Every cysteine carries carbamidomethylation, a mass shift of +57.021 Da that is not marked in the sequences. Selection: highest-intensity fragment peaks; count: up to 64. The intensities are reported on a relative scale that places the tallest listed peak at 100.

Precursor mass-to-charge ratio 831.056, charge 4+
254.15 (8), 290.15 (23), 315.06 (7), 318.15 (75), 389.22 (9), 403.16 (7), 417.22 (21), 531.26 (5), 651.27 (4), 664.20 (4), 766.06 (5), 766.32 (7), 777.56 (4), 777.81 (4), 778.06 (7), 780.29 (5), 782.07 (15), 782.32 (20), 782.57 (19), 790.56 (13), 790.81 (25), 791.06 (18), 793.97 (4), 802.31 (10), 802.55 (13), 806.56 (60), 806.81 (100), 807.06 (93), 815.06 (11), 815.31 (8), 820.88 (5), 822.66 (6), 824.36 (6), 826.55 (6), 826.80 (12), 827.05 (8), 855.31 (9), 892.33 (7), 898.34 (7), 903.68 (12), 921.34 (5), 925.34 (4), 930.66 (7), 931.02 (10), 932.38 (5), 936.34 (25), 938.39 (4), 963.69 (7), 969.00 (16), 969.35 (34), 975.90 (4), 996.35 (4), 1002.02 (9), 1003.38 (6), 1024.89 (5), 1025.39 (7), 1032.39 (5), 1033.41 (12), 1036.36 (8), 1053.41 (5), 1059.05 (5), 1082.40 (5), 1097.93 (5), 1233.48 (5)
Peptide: M[+15.9949]GLVNES[+79.9663]DSEDSSEHDKDVDDEKYWS[+79.9663]E - moderate, 65%; alternatively M[+15.9949]GLVNESDS[+79.9663]EDSSEHDKDVDDEKYWS[+79.9663]E - very low, 35%
Fragment annotation (best match):
- y2, 315.06
- y4, 664.20
- y6, 921.34
- y7, 1036.36
- y16^2, 1024.89
- y17^2, 1082.40
- y19^3, 793.97
- y23^3, 969.00
- y24^3, 1002.02
- b3, 318.15
- b4, 417.22
- b5, 531.26
- y3-H3PO4, 403.16
- y7-H3PO4, 938.39
- y8-H3PO4, 1053.41
- y13-H3PO4^2, 824.36
- y15-H3PO4^2, 932.38
- y16-H3PO4^2, 975.90
- y17-H3PO4^2, 1033.41
- y18-H3PO4^2, 1097.93
- b3-CH4SO, 254.15
- a3, 290.15
- a4, 389.22
- p-H3PO4^4, 806.56
- p-CH4SO^4, 815.06
- p-H2O^4, 826.55
- p-NH3^4, 826.80
- p-H3PO4^4 M+1, 806.81
- p-H3PO4^4 M+2, 807.06
- p-CH4SO^4 M+1, 815.31
- p-NH3^4 M+1, 827.05
- y16^2 M+1, 1025.39

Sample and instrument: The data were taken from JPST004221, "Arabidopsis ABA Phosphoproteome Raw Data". The sample was taken from Arabidopsis thaliana. Sample conditions: strain: Col-0; genotype: wild type; material: root; treatment: abscisic acid (ABA); dose: 50 µM; time: 0 min; extract: phosphopeptide enrichment (HAMMOC). Proteins were digested with trypsin. Acquisition: HCD on Q Exactive.